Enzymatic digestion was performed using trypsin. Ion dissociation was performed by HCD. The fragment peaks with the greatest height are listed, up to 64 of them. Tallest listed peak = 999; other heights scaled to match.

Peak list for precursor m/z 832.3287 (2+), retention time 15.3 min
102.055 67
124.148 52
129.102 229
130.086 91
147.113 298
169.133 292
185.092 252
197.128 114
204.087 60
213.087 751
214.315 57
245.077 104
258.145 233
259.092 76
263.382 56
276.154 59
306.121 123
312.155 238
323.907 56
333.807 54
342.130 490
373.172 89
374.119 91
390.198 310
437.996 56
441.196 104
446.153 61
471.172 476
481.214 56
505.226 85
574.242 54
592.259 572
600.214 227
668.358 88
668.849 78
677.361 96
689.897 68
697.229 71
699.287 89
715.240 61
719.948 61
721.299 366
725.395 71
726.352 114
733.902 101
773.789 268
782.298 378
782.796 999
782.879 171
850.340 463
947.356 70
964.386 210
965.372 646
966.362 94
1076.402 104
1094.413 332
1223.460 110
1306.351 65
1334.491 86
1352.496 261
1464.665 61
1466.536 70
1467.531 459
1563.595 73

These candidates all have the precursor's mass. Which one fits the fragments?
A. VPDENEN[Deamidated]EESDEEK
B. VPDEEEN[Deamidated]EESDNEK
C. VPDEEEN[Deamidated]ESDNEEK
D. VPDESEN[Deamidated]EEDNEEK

B (VPDEEEN[Deamidated]EESDNEK). Match counts for b and y ions: 9 for A, 17 for B, 14 for C and 9 for D.

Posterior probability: 99%
Peaks accounted for: 782.796 y13++, 213.087 PD internal, 965.372 y8, 592.259 y5, 342.130 PDE internal, 471.172 PDEE internal, 850.340 y7, 1467.531 y12, 721.299 y6, 1094.413 y9, 390.198 y3, 147.113 y1, 169.133 a2, 773.789 y13-H2O++, 1352.496 y11, 185.092 PD-CO internal, 312.155 b3, 258.145 y2-H2O, 129.102 y1-H2O, 600.214 PDEEE internal, 197.128 b2, 1223.460 y10, 441.196 b4, 1076.402 y9-H2O, 245.077 DE internal, 130.086 y1-NH3, 374.119 DEE internal, 373.172 y3-NH3, 699.287 b6, 1334.491 y11-H2O, 505.226 y4, 259.092 EE internal, 947.356 y8-H2O, 102.055 imm(E), 446.153 ESDN internal, 715.240 PDEEEN[Deamidated] internal, 276.154 y2, 574.242 y5-H2O